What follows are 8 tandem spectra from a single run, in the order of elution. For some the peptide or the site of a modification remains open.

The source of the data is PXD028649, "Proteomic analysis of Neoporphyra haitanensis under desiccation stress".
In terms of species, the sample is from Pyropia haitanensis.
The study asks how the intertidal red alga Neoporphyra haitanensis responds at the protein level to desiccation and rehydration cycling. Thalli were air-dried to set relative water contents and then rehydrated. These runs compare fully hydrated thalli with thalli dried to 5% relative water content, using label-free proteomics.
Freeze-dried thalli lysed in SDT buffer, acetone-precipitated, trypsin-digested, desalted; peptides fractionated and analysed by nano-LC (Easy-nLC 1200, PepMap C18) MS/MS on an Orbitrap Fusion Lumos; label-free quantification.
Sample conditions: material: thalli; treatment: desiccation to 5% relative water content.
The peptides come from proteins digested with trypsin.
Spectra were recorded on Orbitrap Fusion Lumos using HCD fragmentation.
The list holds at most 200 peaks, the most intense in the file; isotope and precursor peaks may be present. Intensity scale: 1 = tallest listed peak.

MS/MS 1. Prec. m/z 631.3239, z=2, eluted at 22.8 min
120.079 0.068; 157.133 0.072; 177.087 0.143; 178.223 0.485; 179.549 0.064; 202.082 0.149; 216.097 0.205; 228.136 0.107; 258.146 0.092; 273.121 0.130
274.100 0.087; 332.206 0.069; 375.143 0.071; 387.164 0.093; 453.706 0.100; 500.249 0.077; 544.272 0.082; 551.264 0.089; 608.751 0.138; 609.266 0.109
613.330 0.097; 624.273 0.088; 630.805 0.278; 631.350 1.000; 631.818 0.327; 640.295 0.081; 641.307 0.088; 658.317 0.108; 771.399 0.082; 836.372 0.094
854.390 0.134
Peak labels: 177.087 is y2, 228.136 is b2, 500.249 is b5, 658.317 is b7, 771.399 is b8, 273.121 is y3-H2O, 274.100 is y3-NH3, 640.295 is b7-H2O, 387.164 is int(NSNA)
Proposed peptide: INSNASAIVTNSA
Estimated probability: 0.90
Mods: none
Residues the ladder does not order: I1-N2, S3-A5, S6-A7, V9-N11, S12-A13

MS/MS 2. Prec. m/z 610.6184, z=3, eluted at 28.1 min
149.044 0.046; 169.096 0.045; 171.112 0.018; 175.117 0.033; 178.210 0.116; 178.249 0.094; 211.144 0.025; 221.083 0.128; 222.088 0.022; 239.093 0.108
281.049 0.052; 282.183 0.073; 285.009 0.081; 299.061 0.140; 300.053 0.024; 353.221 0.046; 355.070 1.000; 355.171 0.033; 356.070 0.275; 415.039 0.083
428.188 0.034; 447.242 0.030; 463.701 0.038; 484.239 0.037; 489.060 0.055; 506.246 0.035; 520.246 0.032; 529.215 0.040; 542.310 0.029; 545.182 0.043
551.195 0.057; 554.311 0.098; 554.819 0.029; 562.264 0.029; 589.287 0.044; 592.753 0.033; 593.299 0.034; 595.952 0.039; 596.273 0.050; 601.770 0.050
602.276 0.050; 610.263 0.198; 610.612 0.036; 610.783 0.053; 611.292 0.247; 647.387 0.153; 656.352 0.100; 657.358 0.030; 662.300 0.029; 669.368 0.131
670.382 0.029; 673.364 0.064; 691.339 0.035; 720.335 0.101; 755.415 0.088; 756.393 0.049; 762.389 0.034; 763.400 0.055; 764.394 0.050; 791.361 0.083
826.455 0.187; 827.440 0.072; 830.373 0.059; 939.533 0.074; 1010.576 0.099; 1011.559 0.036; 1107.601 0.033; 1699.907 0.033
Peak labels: 175.117 is y1, 562.264 is y5, 720.335 is y7, 791.361 is y8, 428.188 is b7++, 463.701 is b8++, 520.246 is b9++, 589.287 is parent-CH4SO+++
Proposed peptide: M[Oxidation]KTPITEAIASADSQGR plus a calcium ion in place of two protons (+37.947 Da), site not determined
Estimated probability: 0.40

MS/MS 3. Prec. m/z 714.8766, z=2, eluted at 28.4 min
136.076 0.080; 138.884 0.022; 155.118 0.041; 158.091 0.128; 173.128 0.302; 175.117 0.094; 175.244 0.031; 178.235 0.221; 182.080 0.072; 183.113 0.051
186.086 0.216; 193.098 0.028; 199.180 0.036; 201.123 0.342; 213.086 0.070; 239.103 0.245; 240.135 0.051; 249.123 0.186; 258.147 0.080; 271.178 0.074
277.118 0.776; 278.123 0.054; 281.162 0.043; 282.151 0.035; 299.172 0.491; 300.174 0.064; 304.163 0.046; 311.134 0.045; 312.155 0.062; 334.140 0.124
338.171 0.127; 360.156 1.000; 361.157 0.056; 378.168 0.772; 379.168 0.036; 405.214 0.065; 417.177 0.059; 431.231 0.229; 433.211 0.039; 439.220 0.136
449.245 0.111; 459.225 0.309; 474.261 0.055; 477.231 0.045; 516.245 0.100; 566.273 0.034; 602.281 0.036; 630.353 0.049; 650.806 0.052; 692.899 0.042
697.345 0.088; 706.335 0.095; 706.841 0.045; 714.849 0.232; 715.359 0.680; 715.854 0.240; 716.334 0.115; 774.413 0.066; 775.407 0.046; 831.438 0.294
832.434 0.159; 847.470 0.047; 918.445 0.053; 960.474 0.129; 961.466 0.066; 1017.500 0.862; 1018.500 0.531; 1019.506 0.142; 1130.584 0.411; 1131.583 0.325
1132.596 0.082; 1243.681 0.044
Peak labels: none made
Proposed peptide: unidentified

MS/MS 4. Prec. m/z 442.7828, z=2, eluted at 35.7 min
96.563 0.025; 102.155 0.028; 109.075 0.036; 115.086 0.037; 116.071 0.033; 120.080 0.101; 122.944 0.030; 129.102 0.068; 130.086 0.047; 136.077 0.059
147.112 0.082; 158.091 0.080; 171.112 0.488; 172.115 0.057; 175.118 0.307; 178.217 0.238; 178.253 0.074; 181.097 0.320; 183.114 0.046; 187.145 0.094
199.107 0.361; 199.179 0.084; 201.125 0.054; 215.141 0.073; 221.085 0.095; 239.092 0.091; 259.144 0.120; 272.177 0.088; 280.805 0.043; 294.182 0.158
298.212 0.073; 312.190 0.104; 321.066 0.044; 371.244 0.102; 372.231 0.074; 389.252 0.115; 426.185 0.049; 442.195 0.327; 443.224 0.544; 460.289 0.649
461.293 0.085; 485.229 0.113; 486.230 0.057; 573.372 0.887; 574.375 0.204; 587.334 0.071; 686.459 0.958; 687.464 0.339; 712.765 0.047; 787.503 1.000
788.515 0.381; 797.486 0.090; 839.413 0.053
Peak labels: 175.118 is y1, 389.252 is y3, 460.289 is y4, 573.372 is y5, 686.459 is y6, 787.503 is y7, 199.107 is b2, 312.190 is b3, 158.091 is y1-NH3, 259.144 is y2-NH3, 371.244 is y3-H2O, 372.231 is y3-NH3, 181.097 is b2-H2O, 294.182 is b3-H2O, 171.112 is a2, 187.145 is int(TI-CO), 215.141 is int(TI), 298.212 is int(IIA), 172.115 is a2 isotope, 461.293 is y4 isotope, 574.375 is y5 isotope, 687.464 is y6 isotope
Proposed peptide: PTIIALTR
Estimated probability: 0.99
Mods: none
Source protein: Uncharacterized protein (I4F81_011448, A0ACC3CFC2)
Residues the ladder does not order: L6-T7

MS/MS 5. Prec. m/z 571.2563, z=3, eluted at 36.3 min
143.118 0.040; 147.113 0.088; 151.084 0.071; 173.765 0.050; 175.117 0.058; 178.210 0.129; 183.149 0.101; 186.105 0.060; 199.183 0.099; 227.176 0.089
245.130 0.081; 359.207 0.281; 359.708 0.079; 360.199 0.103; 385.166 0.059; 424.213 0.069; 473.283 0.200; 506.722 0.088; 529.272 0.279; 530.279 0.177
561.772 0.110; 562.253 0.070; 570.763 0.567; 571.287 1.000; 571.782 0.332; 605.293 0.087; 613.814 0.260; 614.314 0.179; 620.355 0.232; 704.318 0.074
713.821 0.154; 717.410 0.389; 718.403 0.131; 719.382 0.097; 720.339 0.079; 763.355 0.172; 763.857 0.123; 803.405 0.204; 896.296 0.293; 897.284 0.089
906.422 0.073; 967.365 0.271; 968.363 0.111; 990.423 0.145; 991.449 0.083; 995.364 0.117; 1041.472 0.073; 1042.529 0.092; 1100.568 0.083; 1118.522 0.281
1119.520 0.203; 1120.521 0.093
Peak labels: 175.117 is y1, 360.199 is y3, 473.283 is y4, 620.355 is y5, 717.410 is y6, 359.207 is y6++, 713.821 is y13++, 763.355 is y14++, 896.296 is b9, 995.364 is b10, 1042.529 is y10-NH3, 967.365 is a10, 359.708 is y6++ isotope, 763.857 is y14++ isotope, 968.363 is a10 isotope
Proposed peptide: GEVDDDEGGVPFLQGR, carrying a sodium ion in place of a proton (+21.982 Da) at an undetermined site
Estimated probability: 0.90
Source protein: Uncharacterized protein (I4F81_010283, A0ACC3CD80)

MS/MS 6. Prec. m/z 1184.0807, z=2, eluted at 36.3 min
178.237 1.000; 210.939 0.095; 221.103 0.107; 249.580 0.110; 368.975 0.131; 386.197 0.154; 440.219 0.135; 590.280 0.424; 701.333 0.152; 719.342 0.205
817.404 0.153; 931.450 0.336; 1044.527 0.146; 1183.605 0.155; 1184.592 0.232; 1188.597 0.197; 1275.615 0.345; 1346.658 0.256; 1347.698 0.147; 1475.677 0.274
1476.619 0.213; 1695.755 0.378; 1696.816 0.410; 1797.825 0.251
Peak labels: 590.280 is y5, 817.404 is y7, 931.450 is y8, 1044.527 is y9, 1188.597 is y11, 1275.615 is y12, 1346.658 is y13, 1475.677 is y14, 1695.755 is y16, 386.197 is y3-H2O, 440.219 is b5-NH3
Proposed peptide: AGITNLTGYEASGSINVQGEEQK selected as M+1
Estimated probability: 0.90
Mods: none
Residues the ladder does not order: A1-T7, G8-Y9, G13-S14, V17-Q18, G19-K23

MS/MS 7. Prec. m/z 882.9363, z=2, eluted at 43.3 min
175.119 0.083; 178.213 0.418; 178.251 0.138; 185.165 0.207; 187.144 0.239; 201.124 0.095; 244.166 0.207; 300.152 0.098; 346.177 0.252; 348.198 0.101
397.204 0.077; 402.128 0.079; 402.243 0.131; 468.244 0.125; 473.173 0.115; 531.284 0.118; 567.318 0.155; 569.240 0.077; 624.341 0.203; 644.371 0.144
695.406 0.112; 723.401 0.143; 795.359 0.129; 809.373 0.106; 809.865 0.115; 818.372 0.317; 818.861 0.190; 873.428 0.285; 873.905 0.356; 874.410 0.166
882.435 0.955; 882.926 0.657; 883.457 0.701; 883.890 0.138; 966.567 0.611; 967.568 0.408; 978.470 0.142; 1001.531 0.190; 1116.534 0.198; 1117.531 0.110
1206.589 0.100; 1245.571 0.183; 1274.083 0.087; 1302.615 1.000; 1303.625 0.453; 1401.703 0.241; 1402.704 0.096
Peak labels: none made
Proposed peptide: no reliable match

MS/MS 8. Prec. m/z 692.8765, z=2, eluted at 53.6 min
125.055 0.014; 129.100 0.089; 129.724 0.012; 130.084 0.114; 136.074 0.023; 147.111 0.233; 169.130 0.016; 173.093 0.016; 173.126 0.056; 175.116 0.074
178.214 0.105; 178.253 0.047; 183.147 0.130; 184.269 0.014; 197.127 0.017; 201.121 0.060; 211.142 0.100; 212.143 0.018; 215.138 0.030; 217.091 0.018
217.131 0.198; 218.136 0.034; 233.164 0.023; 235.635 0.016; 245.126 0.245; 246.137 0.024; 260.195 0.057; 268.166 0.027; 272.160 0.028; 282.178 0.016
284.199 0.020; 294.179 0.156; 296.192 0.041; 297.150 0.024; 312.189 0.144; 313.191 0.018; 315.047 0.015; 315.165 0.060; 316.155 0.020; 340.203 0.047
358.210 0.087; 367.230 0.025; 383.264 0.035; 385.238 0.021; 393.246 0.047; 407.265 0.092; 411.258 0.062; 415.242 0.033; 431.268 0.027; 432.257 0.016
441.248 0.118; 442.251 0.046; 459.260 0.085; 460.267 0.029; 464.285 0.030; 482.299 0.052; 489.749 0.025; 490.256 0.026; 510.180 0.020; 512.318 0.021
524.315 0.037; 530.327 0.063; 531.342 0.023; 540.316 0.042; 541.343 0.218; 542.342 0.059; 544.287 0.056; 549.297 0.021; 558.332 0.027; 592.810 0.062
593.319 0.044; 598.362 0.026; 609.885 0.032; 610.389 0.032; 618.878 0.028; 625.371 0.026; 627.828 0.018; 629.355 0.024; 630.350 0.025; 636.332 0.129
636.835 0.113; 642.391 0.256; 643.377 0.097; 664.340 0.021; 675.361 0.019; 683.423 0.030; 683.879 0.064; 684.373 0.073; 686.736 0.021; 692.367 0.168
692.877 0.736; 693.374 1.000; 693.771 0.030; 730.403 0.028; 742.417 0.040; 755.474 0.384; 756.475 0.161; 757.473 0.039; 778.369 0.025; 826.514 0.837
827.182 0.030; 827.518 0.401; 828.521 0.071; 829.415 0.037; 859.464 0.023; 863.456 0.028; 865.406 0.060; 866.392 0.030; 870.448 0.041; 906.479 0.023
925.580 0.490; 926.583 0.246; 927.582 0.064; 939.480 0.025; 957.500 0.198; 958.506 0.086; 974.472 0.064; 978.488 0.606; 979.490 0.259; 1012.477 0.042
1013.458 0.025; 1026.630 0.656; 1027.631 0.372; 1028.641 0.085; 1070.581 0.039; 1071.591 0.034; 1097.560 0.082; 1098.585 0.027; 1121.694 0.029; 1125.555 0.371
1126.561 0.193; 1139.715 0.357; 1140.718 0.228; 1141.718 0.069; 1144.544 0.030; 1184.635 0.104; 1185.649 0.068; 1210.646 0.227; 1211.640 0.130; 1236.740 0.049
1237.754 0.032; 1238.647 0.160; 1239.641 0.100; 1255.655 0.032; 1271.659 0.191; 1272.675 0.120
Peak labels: 147.111 is y1, 260.195 is y2, 407.265 is y3, 957.500 is y8, 1070.581 is y9, 1184.635 is y10, 592.810 is y10++, 1271.659 is y11, 636.332 is y11++, 201.121 is b2, 315.165 is b3, 742.417 is b7, 978.488 is b9, 1125.555 is b10, 1238.647 is b11, 130.084 is y1-NH3, 939.480 is y8-H2O, 627.828 is y11-NH3++, 297.150 is b3-H2O, 173.126 is a2, 1097.560 is a10, 1210.646 is a11, 683.879 is parent-H2O++, 684.373 is parent-NH3++, 692.877 is parent++, 636.835 is y11++ isotope, 693.374 is parent++ isotope, 958.506 is y8 isotope, 979.490 is b9 isotope, 1071.591 is y9 isotope, 1126.561 is b10 isotope, 1185.649 is y10 isotope, 1211.640 is a11 isotope, 1239.641 is b11 isotope
Proposed peptide: ISNLSQVVDFIK, carrying a sodium ion in place of a proton (+21.982 Da) at an undetermined site
Estimated probability: 0.90